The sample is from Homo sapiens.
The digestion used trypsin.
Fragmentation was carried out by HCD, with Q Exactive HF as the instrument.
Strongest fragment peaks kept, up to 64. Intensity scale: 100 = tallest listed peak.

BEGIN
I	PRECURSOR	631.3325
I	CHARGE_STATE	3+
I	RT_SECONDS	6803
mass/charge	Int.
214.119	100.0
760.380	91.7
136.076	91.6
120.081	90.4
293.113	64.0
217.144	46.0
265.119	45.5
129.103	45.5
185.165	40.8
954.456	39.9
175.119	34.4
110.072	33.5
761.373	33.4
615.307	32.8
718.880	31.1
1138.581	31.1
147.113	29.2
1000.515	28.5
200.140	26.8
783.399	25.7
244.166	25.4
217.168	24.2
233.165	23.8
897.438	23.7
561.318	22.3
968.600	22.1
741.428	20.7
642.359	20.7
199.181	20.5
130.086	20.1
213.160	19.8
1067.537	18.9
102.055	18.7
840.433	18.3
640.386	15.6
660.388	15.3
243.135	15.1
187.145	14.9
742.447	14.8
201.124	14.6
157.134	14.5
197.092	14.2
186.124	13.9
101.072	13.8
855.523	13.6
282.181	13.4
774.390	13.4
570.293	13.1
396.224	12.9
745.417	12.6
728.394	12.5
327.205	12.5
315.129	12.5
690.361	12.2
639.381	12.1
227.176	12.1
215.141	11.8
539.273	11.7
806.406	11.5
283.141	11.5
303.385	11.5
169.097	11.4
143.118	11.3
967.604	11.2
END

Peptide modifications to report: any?
Nope.

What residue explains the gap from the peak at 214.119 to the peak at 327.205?
The step is 113.086; leucine or isoleucine (L/I) has residue mass 113.084 and matches it.

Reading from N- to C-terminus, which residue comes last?
Residue: arginine (R).

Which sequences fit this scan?
1. VNIEGGAIALGHPLGASGCR, confident

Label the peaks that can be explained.
102.055 -> immonium E; 110.072 -> immonium H; 175.119 -> y1; 186.124 -> a2; 197.092 -> b2-NH3; 214.119 -> b2; 315.129 -> int. EGGA; 327.205 -> b3; 570.293 -> b6; 690.361 -> y15^2; 718.880 -> y16^2; 760.380 -> y8; 774.390 -> y17-H2O^2; 783.399 -> y17^2; 897.438 -> y9; 954.456 -> y10; 1067.537 -> y11; 1138.581 -> y12

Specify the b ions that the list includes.
b2, b3 and b6.